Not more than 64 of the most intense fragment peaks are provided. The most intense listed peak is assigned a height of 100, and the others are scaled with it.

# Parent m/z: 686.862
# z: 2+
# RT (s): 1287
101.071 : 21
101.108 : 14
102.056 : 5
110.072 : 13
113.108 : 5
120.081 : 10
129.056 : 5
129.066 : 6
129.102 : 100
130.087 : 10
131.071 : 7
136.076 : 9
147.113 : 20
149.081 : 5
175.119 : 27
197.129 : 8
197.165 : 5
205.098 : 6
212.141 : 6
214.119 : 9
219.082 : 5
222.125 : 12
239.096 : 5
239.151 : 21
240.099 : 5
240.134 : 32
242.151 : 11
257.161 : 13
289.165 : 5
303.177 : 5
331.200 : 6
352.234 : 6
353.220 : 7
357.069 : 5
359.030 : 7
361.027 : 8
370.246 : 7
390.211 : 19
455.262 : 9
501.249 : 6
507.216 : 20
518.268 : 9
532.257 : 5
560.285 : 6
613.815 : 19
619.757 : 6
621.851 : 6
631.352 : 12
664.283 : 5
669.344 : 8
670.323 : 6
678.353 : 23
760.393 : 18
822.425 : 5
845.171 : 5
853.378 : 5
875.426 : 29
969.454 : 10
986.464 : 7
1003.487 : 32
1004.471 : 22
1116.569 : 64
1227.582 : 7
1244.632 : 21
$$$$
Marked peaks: y9 = 1116.569, y8 = 1003.487, b2-NH3 = 240.134, y7 = 875.426, y1 = 175.119, prec-NH3^2+ = 678.353, y10 = 1244.632, b2-H2O = 239.151, imm(Q) = 101.071, y3 = 390.211, y10-H2O^2+ = 613.815, y6 = 760.393, a1 = 101.108, b2 = 257.161, y5 = 631.352, int. QL = 242.151, y4 = 518.268, y10-NH3 = 1227.582, y8-NH3 = 986.464, b3-NH3 = 353.220, b3 = 370.246, b3-H2O = 352.234, y4-NH3 = 501.249, y2 = 303.177, imm(E) = 102.056
Leading candidate: KQLQDELQSQR (99%)
Modifications: none
Elemental formula: C56H97N19O21
Monoisotopic mass: 1371.7106 Da
Intensity explained: 52%
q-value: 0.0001
Order not fixed by the main ion series: none

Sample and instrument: The material is from Mus musculus. Experimental condition: strain: B16F10; material: cells; genotype: stable expression of TurboID-MFN2; extract: streptavidin pull-down of biotinylated proteins. Proteins were cut into peptides with trypsin. Spectra from Q Exactive, fragmentation method HCD.